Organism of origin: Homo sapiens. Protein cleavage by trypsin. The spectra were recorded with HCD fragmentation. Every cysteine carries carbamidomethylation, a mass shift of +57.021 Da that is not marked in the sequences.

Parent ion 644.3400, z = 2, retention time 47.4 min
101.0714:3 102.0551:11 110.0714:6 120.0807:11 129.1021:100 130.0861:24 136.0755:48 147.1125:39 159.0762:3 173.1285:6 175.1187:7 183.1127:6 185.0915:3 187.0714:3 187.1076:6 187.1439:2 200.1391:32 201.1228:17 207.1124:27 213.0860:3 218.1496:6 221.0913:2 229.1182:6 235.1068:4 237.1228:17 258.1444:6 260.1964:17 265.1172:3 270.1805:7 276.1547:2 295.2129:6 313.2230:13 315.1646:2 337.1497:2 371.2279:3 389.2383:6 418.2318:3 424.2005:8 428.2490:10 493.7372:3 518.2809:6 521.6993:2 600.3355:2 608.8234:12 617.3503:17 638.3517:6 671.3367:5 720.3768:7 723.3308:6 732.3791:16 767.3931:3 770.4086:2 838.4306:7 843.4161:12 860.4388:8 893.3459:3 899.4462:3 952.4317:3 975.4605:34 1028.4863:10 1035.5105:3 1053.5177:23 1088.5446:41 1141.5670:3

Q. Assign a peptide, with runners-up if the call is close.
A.
1. AKIDQN(deam)VEELK (99%)

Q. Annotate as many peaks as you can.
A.
- 101.07: immonium Q
- 102.06: immonium E
- 129.10: y1-H2O
- 130.09: y1-NH3
- 147.11: y1
- 183.11: b2-NH3
- 200.14: b2
- 201.12: int. ID-CO
- 229.12: int. ID
- 260.20: y2
- 295.21: b3-H2O
- 313.22: b3
- 371.23: y3-H2O
- 389.24: y3
- 428.25: b4
- 518.28: y4
- 608.82: y10++
- 617.35: y5
- 671.34: b6
- 732.38: y6
- 770.41: b7
- 860.44: y7
- 899.45: b8
- 975.46: y8
- 1028.49: b9
- 1088.54: y9
- 1141.57: b10